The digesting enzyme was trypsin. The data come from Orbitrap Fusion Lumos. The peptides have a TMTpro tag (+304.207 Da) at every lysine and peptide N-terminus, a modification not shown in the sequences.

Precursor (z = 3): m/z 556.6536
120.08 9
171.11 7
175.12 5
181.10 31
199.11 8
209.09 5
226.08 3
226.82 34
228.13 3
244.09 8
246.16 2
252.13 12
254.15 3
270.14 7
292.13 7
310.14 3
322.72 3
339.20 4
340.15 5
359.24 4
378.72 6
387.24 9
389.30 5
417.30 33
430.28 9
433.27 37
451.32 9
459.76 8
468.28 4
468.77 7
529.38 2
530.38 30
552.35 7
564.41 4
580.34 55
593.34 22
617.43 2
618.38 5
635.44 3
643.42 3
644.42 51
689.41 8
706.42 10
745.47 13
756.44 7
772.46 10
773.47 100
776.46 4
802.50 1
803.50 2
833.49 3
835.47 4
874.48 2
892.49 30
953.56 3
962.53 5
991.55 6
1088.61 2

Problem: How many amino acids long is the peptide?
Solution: Length: 12 residues.

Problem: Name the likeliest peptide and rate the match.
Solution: QFPVGEIYALAR
Confidence: confident, 99%

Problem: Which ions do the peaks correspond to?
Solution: b2 at 580.34; b1 at 433.27; y8 at 892.49; y5 at 593.34; y6 at 706.42; y4 at 430.28; F immonium at 120.08; a2 at 552.35; y9 at 991.55; y1 at 175.12; b6 at 962.53; b4 at 776.46; y7 at 835.47; y3 at 359.24; b5 at 833.49; int PVG at 254.15; y2 at 246.16; y10 at 1088.61; y8-H2O at 874.48
Probably mixed in: AIEALTEAIK [z=3] - y1 at 451.32; y2 at 564.41; b3 at 618.38; y3 at 635.44; b4 at 689.41; b5 at 802.50